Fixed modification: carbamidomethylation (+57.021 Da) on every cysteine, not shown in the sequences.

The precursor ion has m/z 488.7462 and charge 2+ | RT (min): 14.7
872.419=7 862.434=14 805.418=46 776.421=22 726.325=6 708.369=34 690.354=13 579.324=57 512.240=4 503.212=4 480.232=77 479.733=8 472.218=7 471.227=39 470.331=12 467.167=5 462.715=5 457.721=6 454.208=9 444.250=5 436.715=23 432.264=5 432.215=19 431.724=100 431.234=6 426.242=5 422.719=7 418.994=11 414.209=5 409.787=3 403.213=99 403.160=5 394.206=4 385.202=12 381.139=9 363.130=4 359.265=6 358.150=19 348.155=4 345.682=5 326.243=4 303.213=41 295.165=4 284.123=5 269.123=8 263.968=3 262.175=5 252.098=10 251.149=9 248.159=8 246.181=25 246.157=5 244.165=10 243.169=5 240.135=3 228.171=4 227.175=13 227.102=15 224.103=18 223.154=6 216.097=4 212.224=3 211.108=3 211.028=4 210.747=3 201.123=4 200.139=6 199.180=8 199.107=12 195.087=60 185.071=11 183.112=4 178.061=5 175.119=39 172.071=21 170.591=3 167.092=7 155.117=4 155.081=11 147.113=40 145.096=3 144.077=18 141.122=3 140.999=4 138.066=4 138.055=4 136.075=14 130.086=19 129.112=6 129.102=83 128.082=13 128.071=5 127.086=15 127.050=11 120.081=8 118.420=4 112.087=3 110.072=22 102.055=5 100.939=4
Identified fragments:
m/z 102.06: imm(E)
m/z 112.09: imm(R-17)
m/z 120.08: imm(F)
m/z 127.09: int(GP-28)
m/z 129.11: imm(R)
m/z 144.08: a2
m/z 155.08: int(GP)
m/z 172.07: b2
m/z 175.12: y1
m/z 199.11: int(PE-28)
m/z 227.10: int(PE)
m/z 252.10: b3-17
m/z 269.12: b3
m/z 284.12: int(GPE)
m/z 303.21: y2
m/z 345.68: y5-18^2
m/z 381.14: b4-17
m/z 394.21: y6-18^2
m/z 403.21: y6^2
m/z 422.72: y7-18^2
m/z 431.72: y7^2
m/z 480.23: prec-17^2
m/z 503.21: int(PEFE)
m/z 579.32: y4
m/z 690.35: y5-18
m/z 708.37: y5
m/z 805.42: y6
m/z 862.43: y7
Interpretation: NGPEFEKR (99%)
Elemental formula: C42H65N13O14
Theoretical neutral mass: 975.4774 Da
Error: +0.5 ppm
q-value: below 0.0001
Taxon: Marchantia polymorpha

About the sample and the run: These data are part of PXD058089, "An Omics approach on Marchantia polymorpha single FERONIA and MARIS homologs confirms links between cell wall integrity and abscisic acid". The material is from Marchantia polymorpha. Recorded for this sample: run type: fraction series; material: thallus with rhizoids; pooled conditions: Tak-1, Tak-2, Mpfer-1, Mpmri-1; extract: strong cation exchange fractionation; fraction: SCX fraction 8. Digestion enzyme: trypsin. Setup: Q Exactive Plus, HCD.